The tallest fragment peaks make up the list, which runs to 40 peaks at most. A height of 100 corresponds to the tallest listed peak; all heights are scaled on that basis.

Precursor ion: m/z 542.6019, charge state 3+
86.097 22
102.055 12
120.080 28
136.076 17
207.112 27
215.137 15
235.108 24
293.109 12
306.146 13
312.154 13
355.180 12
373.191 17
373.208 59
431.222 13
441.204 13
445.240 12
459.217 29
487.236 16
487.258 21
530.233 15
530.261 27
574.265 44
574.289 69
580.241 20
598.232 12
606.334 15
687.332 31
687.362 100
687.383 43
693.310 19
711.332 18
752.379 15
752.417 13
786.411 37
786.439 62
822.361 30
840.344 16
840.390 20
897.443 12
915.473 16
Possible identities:
#1 EISFAYEVLSNPEK [0.90]
PTMs: none
Theoretical neutral mass: 1624.7985 Da
Error: -9.0 ppm
From protein: DnaJ homolog subfamily A member 2 (DNAJA2, O60884)
Position in protein: 49-62
Protein's organism: Homo sapiens
Fragment assignments: imm(L/I) at 86.097, a(1) at 102.055, imm(F) at 120.080, imm(Y) at 136.076, SF-CO internal at 207.112, a(2) at 215.137, SF internal at 235.108, SFA internal at 306.146, b(3)-H2O at 312.154, y(3) at 373.208, b(4)-H2O at 459.217, y(4) at 487.258, b(5)-H2O at 530.261, y(5) at 574.289, y(6) at 687.362, b(6) at 711.332, y(7) at 786.439, b(7)-H2O at 822.361, b(7) at 840.390, y(8) at 915.473

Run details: The biological source of the sample is Homo sapiens. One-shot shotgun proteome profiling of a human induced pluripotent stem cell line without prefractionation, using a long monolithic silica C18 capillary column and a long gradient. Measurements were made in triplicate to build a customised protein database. The sample: strain: 201B7 induced pluripotent stem cell line (passage 32); material: cell lysate tryptic digest. The proteins were cleaved with trypsin. MS/MS acquired on TripleTOF 5600.